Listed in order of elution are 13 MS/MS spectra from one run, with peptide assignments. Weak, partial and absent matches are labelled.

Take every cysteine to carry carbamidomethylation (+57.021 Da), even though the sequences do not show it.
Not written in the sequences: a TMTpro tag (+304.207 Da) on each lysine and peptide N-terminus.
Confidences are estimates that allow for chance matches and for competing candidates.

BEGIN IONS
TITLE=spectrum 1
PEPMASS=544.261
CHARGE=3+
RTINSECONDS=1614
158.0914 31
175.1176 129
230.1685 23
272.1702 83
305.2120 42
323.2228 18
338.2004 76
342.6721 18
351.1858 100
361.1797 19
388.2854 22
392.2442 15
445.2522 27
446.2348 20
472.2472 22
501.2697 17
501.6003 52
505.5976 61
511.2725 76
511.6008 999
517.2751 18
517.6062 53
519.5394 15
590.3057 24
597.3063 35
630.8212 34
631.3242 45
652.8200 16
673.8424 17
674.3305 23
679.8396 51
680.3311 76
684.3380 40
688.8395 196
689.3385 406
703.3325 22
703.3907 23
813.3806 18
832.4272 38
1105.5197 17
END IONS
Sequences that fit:
1. SES[Phospho]LESPRGER: fairly high, 85%
2. S[Phospho]ESLESPRGER: very low, 10%
The doubt is over which residue is modified.
Assigned peaks for the first candidate: 158.0914 is y_1-17 | 175.1176 is y_1 | 305.2120 is whole tag | 342.6721 is y_6-17(2+) | 351.1858 is y_6(2+) | 361.1797 is y_3 | 392.2442 is b_1 | 472.2472 is y_8(2+) | 511.6008 is precursor-98(3+) | 517.2751 is y_4 | 590.3057 is b_3-98 | 597.3063 is y_5-17 | 679.8396 is b_10-98(2+) | 684.3380 is y_6-17 | 703.3907 is b_4-98 | 813.3806 is y_7-17 | 832.4272 is b_5-98

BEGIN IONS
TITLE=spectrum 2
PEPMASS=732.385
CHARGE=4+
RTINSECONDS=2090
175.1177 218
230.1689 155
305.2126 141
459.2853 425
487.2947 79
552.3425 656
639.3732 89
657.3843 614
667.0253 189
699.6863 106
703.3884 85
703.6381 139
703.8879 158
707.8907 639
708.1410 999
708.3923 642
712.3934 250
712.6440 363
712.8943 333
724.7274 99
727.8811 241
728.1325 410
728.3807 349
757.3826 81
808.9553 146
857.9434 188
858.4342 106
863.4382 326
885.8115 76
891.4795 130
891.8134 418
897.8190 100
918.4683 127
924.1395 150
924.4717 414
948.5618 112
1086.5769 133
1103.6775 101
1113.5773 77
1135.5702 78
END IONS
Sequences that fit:
1. PGPTPSGTNVGSSGRS[Phospho]PSKAVAAR: fairly high, 85%
Assigned peaks: 175.1177 is y_1 | 305.2126 is whole tag | 459.2853 is b_2 | 487.2947 is y_5 | 552.3425 is y_8(2+) | 639.3732 is b_4-18 | 657.3843 is b_4 | 707.8907 is precursor-98(4+) | 708.1410 is precursor-98(4+) M+1 | 708.3923 is precursor-98(4+) M+2 | 727.8811 is precursor-18(4+) | 728.1325 is precursor-17(4+) | 728.3807 is precursor-17(4+) M+1 | 757.3826 is y_20(3+) | 808.9553 is y_14-98(2+) | 857.9434 is y_14(2+) | 863.4382 is b_16-98(2+) | 1086.5769 is y_20-98(2+) | 1103.6775 is y_8 | 1113.5773 is b_9 | 1135.5702 is y_20(2+)

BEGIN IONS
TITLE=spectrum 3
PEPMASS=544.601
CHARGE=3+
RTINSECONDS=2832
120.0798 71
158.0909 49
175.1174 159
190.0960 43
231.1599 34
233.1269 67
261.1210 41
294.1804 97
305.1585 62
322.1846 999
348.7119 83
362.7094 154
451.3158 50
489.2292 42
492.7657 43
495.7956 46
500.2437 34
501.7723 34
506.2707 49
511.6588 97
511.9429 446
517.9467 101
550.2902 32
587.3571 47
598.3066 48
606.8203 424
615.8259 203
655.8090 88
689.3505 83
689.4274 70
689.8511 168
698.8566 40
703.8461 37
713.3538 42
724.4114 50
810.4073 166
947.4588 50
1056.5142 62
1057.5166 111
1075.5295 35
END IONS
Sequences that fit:
1. RGS[Phospho]HPYIDFR: high, 99%
Assigned peaks: 120.0798 is immonium F | 158.0909 is y_1-17 | 175.1174 is y_1 | 231.1599 is b_1(2+) | 233.1269 is int. PY-28 | 261.1210 is int. PY | 294.1804 is b_3-98(2+) | 305.1585 is y_2-17 | 322.1846 is y_2 | 362.7094 is b_4-98(2+) | 489.2292 is int. PYID | 492.7657 is b_6-98(2+) | 511.9429 is precursor-98(3+) | 550.2902 is y_4 | 587.3571 is b_3-98 | 606.8203 is b_8-98(2+) | 655.8090 is b_8(2+) | 713.3538 is y_5 | 724.4114 is b_4-98 | 810.4073 is y_6 | 947.4588 is y_7

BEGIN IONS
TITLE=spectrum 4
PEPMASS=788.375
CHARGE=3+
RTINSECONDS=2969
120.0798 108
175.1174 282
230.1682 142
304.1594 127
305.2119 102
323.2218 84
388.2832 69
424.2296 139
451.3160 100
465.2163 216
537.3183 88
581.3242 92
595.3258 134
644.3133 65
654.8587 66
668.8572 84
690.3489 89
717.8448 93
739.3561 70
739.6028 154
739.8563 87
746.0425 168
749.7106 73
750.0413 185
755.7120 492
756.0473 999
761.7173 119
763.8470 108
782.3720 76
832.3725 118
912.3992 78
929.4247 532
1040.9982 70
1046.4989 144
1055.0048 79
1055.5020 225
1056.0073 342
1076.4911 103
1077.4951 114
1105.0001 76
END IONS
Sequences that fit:
1. ERTSS[Phospho]LTQFPPSQSEER: low, 60%
2. ERTS[Phospho]SLTQFPPSQSEER: very low, 20%
3. ERT[Phospho]SSLTQFPPSQSEER: very low, 10%
The doubt is over which residue is modified.
Assigned peaks for the first candidate: 120.0798 is immonium F | 175.1174 is y_1 | 304.1594 is y_2 | 305.2119 is whole tag | 424.2296 is b_5-98(2+) | 465.2163 is y_8(2+) | 595.3258 is b_8-98(2+) | 644.3133 is b_8(2+) | 668.8572 is b_9-98(2+) | 717.8448 is b_9(2+) | 755.7120 is precursor-98(3+) | 756.0473 is precursor-98(3+) M+1 | 782.3720 is precursor-18(3+) | 832.3725 is y_7 | 912.3992 is y_8-17 | 929.4247 is y_8 | 1076.4911 is y_9 | 1077.4951 is y_9 M+1

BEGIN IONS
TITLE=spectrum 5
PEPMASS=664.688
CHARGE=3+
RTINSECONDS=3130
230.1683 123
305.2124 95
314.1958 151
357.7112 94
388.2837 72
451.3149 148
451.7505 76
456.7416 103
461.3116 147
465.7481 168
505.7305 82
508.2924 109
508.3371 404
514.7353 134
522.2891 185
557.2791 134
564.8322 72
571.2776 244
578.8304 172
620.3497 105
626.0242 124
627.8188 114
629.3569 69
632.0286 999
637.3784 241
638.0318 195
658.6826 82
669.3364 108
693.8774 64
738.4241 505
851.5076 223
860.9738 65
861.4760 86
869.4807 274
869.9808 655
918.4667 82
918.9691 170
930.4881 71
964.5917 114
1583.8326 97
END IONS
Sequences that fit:
1. RPS[Phospho]SSEIITEGK: fairly high, 90%
2. RPSS[Phospho]SEIITEGK: very low, 5%
The doubt is over which residue is modified.
Assigned peaks for the first candidate: 305.2124 is whole tag | 314.1958 is b_3-98(2+) | 357.7112 is b_4-98(2+) | 451.3149 is y_1 | 461.3116 is b_1 | 465.7481 is b_6-98(2+) | 505.7305 is b_6-18(2+) | 508.3371 is y_2 | 514.7353 is b_6(2+) | 522.2891 is b_7-98(2+) | 571.2776 is b_7(2+) | 578.8304 is b_8-98(2+) | 620.3497 is y_3-17 | 627.8188 is b_8(2+) | 629.3569 is b_9-98(2+) | 632.0286 is precursor-98(3+) | 637.3784 is y_3 | 658.6826 is precursor-18(3+) | 669.3364 is b_9-18(2+) | 693.8774 is b_10-98(2+) | 738.4241 is y_4 | 851.5076 is y_5 | 930.4881 is b_6-98 | 964.5917 is y_6

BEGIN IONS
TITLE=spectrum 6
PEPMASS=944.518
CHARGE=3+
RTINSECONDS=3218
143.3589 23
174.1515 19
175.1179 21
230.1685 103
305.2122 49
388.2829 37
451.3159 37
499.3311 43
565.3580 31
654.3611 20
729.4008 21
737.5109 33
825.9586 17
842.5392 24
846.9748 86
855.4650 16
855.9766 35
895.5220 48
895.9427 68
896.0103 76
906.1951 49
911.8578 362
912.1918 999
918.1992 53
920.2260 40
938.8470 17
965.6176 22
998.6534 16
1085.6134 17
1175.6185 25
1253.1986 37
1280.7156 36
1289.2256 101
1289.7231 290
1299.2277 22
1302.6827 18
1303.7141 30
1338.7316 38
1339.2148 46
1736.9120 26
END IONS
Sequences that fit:
1. KVELS[Phospho]ESEEDKGGK: medium, 75%
2. KVELSES[Phospho]EEDKGGK: very low, 10%
The doubt is over which residue is modified.
Assigned peaks for the first candidate: 305.2122 is whole tag | 451.3159 is y_1 | 499.3311 is y_4(2+) | 565.3580 is y_3 | 729.4008 is y_8(2+) | 737.5109 is b_1 | 911.8578 is precursor-98(3+) | 912.1918 is precursor-98(3+) M+1 | 938.8470 is precursor-17(3+) | 965.6176 is b_3 | 1736.9120 is b_10-98

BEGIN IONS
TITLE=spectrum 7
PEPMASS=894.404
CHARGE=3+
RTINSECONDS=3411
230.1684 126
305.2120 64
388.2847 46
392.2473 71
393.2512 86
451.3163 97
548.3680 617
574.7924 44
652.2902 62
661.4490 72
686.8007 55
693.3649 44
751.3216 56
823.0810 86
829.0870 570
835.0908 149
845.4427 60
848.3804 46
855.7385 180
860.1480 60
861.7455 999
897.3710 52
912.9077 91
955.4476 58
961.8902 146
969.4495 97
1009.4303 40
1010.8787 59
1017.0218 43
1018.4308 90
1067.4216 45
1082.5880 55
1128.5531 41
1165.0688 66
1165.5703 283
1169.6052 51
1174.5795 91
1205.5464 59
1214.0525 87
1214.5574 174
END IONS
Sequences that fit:
1. TASETRS[Phospho]EGS[Phospho]EYEEIPK: low, 55%
2. TASET[Phospho]RSEGS[Phospho]EYEEIPK: very low, 30%
3. TAS[Phospho]ETRSEGS[Phospho]EYEEIPK: very low, 5%
The doubt is over which residue is modified.
Assigned peaks for the first candidate: 305.2120 is whole tag | 451.3163 is y_1 | 548.3680 is y_2 | 574.7924 is b_8-98(2+) | 652.2902 is b_9(2+) | 661.4490 is y_3 | 686.8007 is b_10-98(2+) | 693.3649 is b_4 | 751.3216 is b_11-98(2+) | 861.7455 is precursor-98(3+) | 897.3710 is b_13-98(2+) | 961.8902 is b_14-98(2+) | 1010.8787 is b_14(2+) | 1018.4308 is b_15-98(2+) | 1067.4216 is b_15(2+) | 1082.5880 is y_6

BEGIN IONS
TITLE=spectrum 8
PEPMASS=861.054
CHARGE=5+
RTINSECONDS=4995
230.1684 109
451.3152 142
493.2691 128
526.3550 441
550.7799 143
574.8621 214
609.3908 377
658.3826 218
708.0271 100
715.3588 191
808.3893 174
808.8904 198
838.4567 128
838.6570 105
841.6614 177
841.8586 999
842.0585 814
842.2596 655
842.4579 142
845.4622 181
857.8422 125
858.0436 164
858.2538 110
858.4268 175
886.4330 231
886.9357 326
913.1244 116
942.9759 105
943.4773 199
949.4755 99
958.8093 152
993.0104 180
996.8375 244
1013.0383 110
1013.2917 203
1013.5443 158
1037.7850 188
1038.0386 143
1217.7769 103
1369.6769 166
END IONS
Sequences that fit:
1. RPTPNDDTLDEGVGLVHSNIATEHIPS[Phospho]PAKK: fairly high, 90%
Assigned peaks: 451.3152 is y_1 | 493.2691 is b_6(2+) | 526.3550 is y_4(2+) | 550.7799 is b_7(2+) | 609.3908 is y_6-98(2+) | 658.3826 is y_6(2+) | 715.3588 is b_10(2+) | 808.3893 is b_12(2+) | 808.8904 is b_12(2+) M+1 | 886.4330 is b_14(2+) | 886.9357 is b_14(2+) M+1 | 942.9759 is b_15(2+) | 943.4773 is b_15(2+) M+1 | 1217.7769 is y_6-98

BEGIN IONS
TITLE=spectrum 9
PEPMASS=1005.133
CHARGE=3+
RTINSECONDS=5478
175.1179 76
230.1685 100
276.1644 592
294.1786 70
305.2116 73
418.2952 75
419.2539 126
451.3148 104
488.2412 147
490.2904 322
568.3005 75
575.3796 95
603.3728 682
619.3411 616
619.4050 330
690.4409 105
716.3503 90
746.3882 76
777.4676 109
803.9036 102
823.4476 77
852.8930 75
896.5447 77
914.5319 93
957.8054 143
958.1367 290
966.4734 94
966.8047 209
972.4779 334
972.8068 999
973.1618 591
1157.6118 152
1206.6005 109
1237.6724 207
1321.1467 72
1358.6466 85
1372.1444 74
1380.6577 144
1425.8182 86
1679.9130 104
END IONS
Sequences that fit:
1. LGPGRPLPTFPTSECTS[Phospho]DVEPDTR: very low, 25%
2. LGPGRPLPTFPTS[Phospho]ECTSDVEPDTR: very low, 15%
3. LGPGRPLPTFPTSECT[Phospho]SDVEPDTR: very low, 10%
4. LGPGRPLPT[Phospho]FPTSECTSDVEPDTR: very low, 5%
The doubt is over which residue is modified.
Assigned peaks for the first candidate: 175.1179 is y_1 | 276.1644 is y_2 | 305.2116 is whole tag | 418.2952 is b_1 | 488.2412 is y_4 | 716.3503 is y_6 | 972.4779 is precursor-98(3+) | 972.8068 is precursor-98(3+) M+1

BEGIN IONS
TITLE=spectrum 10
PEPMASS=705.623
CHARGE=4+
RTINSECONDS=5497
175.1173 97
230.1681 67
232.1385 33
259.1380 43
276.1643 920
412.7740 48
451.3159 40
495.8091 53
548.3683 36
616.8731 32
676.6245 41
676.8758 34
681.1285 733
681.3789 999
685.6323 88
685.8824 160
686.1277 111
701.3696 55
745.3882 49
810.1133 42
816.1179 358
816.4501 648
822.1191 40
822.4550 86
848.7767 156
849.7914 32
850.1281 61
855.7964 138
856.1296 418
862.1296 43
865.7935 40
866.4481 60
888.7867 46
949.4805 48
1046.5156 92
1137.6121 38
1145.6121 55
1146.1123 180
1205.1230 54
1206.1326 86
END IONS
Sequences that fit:
1. KSPS[Phospho]LESLSRPPSLGFGDTR: low, 60%
2. KS[Phospho]PSLESLSRPPSLGFGDTR: very low, 30%
The doubt is over which residue is modified.
Assigned peaks for the first candidate: 175.1173 is y_1 | 259.1380 is y_2-17 | 276.1643 is y_2 | 412.7740 is b_2(2+) | 495.8091 is b_4-98(2+) | 616.8731 is b_6-98(2+) | 681.1285 is precursor-98(4+) | 681.3789 is precursor-98(4+) M+1 | 701.3696 is precursor-17(4+) | 745.3882 is y_14(2+) | 848.7767 is b_18(3+) | 866.4481 is y_16(2+) | 1046.5156 is y_10 | 1206.1326 is b_17-18(2+)

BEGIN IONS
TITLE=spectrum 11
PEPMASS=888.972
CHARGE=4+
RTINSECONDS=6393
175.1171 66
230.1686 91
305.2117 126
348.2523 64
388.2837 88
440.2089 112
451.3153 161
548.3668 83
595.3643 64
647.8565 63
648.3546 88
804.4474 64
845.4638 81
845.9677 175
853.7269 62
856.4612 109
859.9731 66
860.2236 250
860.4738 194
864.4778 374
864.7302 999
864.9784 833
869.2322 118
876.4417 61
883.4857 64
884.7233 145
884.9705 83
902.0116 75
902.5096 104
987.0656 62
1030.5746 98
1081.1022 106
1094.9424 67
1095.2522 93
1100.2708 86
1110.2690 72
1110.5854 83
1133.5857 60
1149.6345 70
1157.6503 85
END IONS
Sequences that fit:
1. RQVSAS[Phospho]ELHTSGILGPETLRDLAQGTK: low, 45%
2. RQVS[Phospho]ASELHTSGILGPETLRDLAQGTK: low, 45%
The doubt is over which residue is modified.
Assigned peaks for the first candidate: 305.2117 is whole tag | 451.3153 is y_1 | 647.8565 is b_9-98(2+) | 648.3546 is b_9-98(2+) M+1 | 804.4474 is y_20(3+) | 845.4638 is y_13(2+) | 864.4778 is precursor-98(4+) | 864.7302 is precursor-98(4+) M+1 | 864.9784 is precursor-98(4+) M+2 | 883.4857 is b_14-98(2+) | 884.7233 is precursor-17(4+) | 884.9705 is precursor-17(4+) M+1 | 902.0116 is y_14(2+) | 902.5096 is y_14(2+) M+1 | 987.0656 is y_16(2+) | 1030.5746 is y_17(2+) | 1081.1022 is y_18(2+) | 1149.6345 is y_19(2+) | 1157.6503 is b_8-98

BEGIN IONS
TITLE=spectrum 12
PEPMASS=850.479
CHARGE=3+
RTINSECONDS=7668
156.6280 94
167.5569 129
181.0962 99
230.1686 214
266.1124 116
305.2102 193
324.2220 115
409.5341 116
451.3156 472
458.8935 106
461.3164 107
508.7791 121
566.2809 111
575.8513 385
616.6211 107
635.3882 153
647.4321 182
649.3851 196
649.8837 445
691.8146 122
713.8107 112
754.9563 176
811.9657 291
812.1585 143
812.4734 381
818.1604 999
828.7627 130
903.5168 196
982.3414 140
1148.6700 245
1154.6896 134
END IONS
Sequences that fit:
1. KLANDFPLDLS[Phospho]PVK: fairly high, 90%
Assigned peaks: 305.2102 is whole tag | 324.2220 is y_3(2+) | 451.3156 is y_1 | 461.3164 is b_3(2+) | 575.8513 is b_5(2+) | 647.4321 is y_3 | 649.3851 is b_6(2+) | 811.9657 is b_9(2+) | 812.4734 is b_9(2+) M+1 | 1154.6896 is y_8-98

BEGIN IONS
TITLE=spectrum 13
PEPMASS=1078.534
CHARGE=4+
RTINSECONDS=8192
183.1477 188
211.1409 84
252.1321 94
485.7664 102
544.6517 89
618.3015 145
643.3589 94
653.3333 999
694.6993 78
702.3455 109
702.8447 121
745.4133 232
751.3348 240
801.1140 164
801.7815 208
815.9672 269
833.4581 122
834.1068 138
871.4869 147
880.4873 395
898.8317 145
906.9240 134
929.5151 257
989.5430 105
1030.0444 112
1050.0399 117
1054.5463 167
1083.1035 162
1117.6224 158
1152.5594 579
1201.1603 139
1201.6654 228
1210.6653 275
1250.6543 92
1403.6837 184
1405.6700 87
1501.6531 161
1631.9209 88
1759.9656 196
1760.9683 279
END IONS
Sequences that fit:
1. ESQLAHIKDEPPPLS[Phospho]PAPLTPAT[Phospho]PSSLDPFFSR: fairly high, 85%
Assigned peaks: 183.1477 is int. PL-28 | 211.1409 is int. PL | 485.7664 is b_6(2+) | 618.3015 is y_11-98(2+) | 653.3333 is y_5 | 702.3455 is y_13-98(2+) | 702.8447 is y_13-98(2+) M+1 | 751.3348 is y_13(2+) | 815.9672 is b_9(2+) | 833.4581 is b_5 | 871.4869 is b_10-18(2+) | 880.4873 is b_10(2+) | 906.9240 is y_16(2+) | 1152.5594 is y_10 | 1201.1603 is b_17-98(2+) | 1201.6654 is b_17-98(2+) M+1 | 1403.6837 is y_13-98 | 1501.6531 is y_13 | 1759.9656 is b_10 | 1760.9683 is b_10 M+1

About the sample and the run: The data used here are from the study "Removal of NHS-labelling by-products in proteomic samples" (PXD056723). Species in the dataset: Homo sapiens and Bos taurus. Conditions of this sample: strain: Expi293; material: cell line tryptic peptides; treatment: pooled quench conditions; extract: phosphopeptide enriched (Zr IMAC); pooled channels: Tris, hydroxylamine, methylamine quench. Enzymatic digestion was performed using trypsin. The spectra come from Orbitrap Ascend, and fragmentation was by HCD.